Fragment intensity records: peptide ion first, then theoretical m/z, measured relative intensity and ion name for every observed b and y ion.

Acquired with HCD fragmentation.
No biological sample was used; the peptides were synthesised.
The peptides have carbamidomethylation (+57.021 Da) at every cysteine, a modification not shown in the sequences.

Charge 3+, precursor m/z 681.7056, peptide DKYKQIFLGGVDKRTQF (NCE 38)
166.086 31 y1+
244.129 20 b2+
340.198 6 y5++
388.719 4 b6++
397.711 5 y6++
407.193 14 b3+
447.246 4 y7++
475.756 8 y8++
504.267 19 y9++
551.294 14 y4+
634.343 8 y11++
663.346 12 b5+
679.389 100 y5+
776.430 13 b6+
794.416 33 y6+
893.484 7 y7+
923.499 12 b7+
950.505 22 y8+
1007.527 82 y9+
1120.611 32 y10+
1267.679 21 y11+
1380.763 7 y12+

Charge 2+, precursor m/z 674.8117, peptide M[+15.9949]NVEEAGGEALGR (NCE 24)
175.119 3 y1+
232.140 20 y2+
262.086 69 b2+
345.224 9 y3+
361.154 74 b3+
416.262 12 y4+
490.197 23 b4+
494.738 1 y10++
544.273 2 y11++
545.304 4 y5+
601.294 1 y12++
602.326 14 y6+
619.239 16 b5+
659.347 63 y7+
690.276 12 b6+
730.384 53 y8+
747.298 3 b7+
804.319 1 b8+
859.427 46 y9+
933.362 3 b9+
988.469 100 y10+
1004.399 3 b10+
1087.538 30 y11+
1117.483 4 b11+
1174.505 1 b12+
1201.581 5 y12+

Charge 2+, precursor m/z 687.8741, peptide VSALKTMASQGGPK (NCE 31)
147.113 6 y1+
187.108 6 b2+
244.166 9 y2+
258.145 32 b3+
301.187 7 y3+
358.208 8 y4+
371.229 11 b4+
486.267 2 y5+
499.324 5 b5+
502.763 23 y10++
559.305 10 y11++
573.299 14 y6+
594.824 14 y12++
600.372 8 b6+
638.340 27 y13++
644.336 22 y7+
775.377 35 y8+
802.449 2 b8+
876.424 100 y9+
1004.519 50 y10+
1117.603 8 y11+
1188.641 5 y12+

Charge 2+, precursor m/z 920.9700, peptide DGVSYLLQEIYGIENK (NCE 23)
147.113 17 y1+
261.156 30 y2+
272.124 28 b3+
359.156 23 b4+
390.198 100 y3+
503.282 13 y4+
522.219 23 b5+
560.304 83 y5+
635.304 49 b6+
723.367 86 y6+
748.388 48 b7+
785.412 12 y13++
836.451 43 y7+
876.446 23 b8+
965.494 55 y8+
1005.489 29 b9+
1093.552 96 y9+
1118.573 35 b10+
1206.636 92 y10+
1281.636 34 b11+
1319.721 40 y11+
1338.658 17 b12+
1451.742 19 b13+
1569.816 21 y13+

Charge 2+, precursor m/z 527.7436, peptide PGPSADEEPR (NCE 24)
155.081 11 b2+
175.119 1 y1+
252.134 1 b3+
272.172 36 y2+
339.166 4 b4+
401.214 5 y3+
410.203 5 b5+
450.707 100 y8++
479.217 25 y9++
525.230 14 b6+
530.257 16 y4+
645.284 11 y5+
654.273 2 b7+
716.321 9 y6+
783.316 19 b8+
803.353 9 y7+
880.368 1 b9+
900.406 16 y8+
957.427 21 y9+

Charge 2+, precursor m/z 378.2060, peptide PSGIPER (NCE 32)
175.119 23 y1+
185.092 9 b2+
242.114 14 b3+
304.162 1 y2+
355.198 3 b4+
401.214 34 y3+
514.298 3 y4+
571.320 34 y5+
658.352 100 y6+

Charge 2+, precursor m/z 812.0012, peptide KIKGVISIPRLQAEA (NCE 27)
242.186 14 b2+
370.281 21 b3+
427.303 4 b4+
526.371 24 b5+
639.455 23 b6+
667.438 10 b12++
691.412 100 y13++
702.956 10 b13++
726.487 6 b7+
747.954 17 y14++
767.477 17 b14++
784.431 45 y7+
839.571 21 b8+
897.515 12 y8+
984.547 43 y9+
1097.631 47 y10+
1196.700 9 y11+
1205.809 2 b11+
1253.721 38 y12+
1381.816 10 y13+
1404.905 1 b13+
1494.900 2 y14+

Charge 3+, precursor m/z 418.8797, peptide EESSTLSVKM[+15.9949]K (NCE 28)
147.113 5 y1+
259.092 2 b2+
261.159 1 y4++
294.148 10 y2+
304.675 14 y5++
361.217 18 y6++
411.741 41 y7++
422.243 12 y3+
455.257 55 y8++
498.773 100 y9++
521.312 7 y4+
563.295 6 y10++
608.344 42 y5+
721.428 16 y6+
822.475 8 y7+

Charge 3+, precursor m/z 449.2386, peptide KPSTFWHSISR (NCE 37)
157.097 18 b3++
175.119 24 y1+
226.155 7 b2+
262.151 13 y2+
300.167 22 y5++
313.187 1 b3+
375.235 17 y3+
393.206 9 y6++
414.235 2 b4+
462.267 100 y4+
466.741 6 y7++
517.264 6 y8++
560.780 8 y9++
599.326 94 y5+
609.307 5 y10++
747.382 2 b6+
785.405 52 y6+
932.474 22 y7+
1033.521 13 y8+
1120.553 19 y9+

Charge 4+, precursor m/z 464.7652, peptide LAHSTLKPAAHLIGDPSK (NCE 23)
147.113 7 y1+
185.128 8 b2+
234.145 3 y2+
308.669 1 y6++
322.187 4 b3+
331.198 71 y3+
365.211 5 y7++
369.205 18 y11+++
376.227 9 b7++
376.549 9 b11+++
409.219 1 b4+
411.903 1 y12+++
414.244 16 b12+++
424.753 1 b8++
433.740 1 y8++
446.225 5 y4+
449.598 1 y13+++
451.938 7 b13+++
460.272 9 b9++
469.259 1 y9++
470.945 2 b14+++
495.790 2 b10++
503.246 14 y5+
509.288 100 b15+++
512.291 6 y15+++
541.639 1 b16+++
553.304 42 y11++
557.977 39 y16+++
564.320 22 b11++
570.649 2 b17+++
581.656 19 y17+++
616.330 13 y6+
617.351 5 y12++
620.862 4 b12++
623.351 11 b6+
729.414 2 y7+
751.446 2 b7+
763.428 3 b15++
767.933 1 y15++

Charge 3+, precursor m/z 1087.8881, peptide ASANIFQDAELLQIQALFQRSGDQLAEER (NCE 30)
159.076 31 b2+
175.119 41 y1+
304.162 21 y2+
344.156 93 b4+
457.241 99 b5+
732.367 22 b7+
745.384 56 y6+
810.410 33 y14++
995.011 72 y17++
1051.553 72 y18++
1108.095 72 y19++
1172.616 33 y20++
1173.116 91 b21++
1208.135 76 y21++
1265.648 90 y22++
1329.678 93 y23++
1403.212 100 y24++

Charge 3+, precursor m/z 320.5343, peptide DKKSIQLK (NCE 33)
147.113 100 y1+
186.616 2 b3++
230.132 4 b4++
244.129 13 b2+
260.197 43 y2+
286.674 3 b5++
358.737 6 y6++
372.224 23 b3+
388.255 16 y3+
422.784 5 y7++
459.256 13 b4+
501.340 7 y4+
572.340 4 b5+
588.372 17 y5+
700.399 4 b6+
716.466 5 y6+